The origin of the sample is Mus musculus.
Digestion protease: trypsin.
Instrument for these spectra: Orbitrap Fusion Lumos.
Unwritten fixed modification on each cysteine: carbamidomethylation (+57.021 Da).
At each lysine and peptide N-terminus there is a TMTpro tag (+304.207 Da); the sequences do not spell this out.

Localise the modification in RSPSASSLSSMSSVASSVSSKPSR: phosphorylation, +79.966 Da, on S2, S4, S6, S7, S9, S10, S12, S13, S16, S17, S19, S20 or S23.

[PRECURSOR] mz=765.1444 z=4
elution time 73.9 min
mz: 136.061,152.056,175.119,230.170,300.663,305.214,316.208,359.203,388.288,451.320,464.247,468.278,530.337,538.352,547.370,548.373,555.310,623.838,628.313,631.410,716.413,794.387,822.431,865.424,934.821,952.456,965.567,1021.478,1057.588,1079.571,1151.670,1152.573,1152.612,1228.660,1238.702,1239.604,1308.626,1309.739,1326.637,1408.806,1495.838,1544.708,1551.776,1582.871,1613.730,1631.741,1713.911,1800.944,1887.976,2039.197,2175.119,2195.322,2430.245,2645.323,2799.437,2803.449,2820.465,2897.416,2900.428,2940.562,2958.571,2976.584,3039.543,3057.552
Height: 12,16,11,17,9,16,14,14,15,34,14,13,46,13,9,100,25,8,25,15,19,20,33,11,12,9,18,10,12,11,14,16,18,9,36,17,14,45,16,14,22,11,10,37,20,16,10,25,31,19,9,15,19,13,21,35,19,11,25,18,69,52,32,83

With the modification at S2, the peptide reads RS(+79.97)PSASSLSSMSSVASSVSSKPSR. The signal assigned to b2+ at 628.313 and y22+ at 2430.245 is compatible with S2 and not with S4. What is seen for b2+ at 628.313, y19+ at 2175.119 and y22+ at 2430.245 fits S2 and does not fit S6. S2 accounts for b2+ at 628.313, y19+ at 2175.119 and y22+ at 2430.245, which S7 cannot do.

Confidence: 0.99
Peak labels:
175.12: y1+
359.20: y3+
965.57: y6+
1151.67: y8+
1238.70: y9+
1309.74: y10+
1408.81: y11+
1495.84: y12+
1582.87: y13+
1713.91: y14+
1800.94: y15+
1887.98: y16+
2175.12: y19+
2430.25: y22+
628.31: b2+
530.34: b2-H3PO4+
794.39: b4-H2O+
865.42: b5-H2O+
952.46: b6-H2O+
1152.57: b8-H2O+
1239.60: b9-H2O+
1326.64: b10-H2O+
623.84: b10-H3PO4++
1544.71: b12-H2O+
1551.78: b13-H3PO4+
1631.74: b13-H2O+
3057.55: p+
305.21: intact tag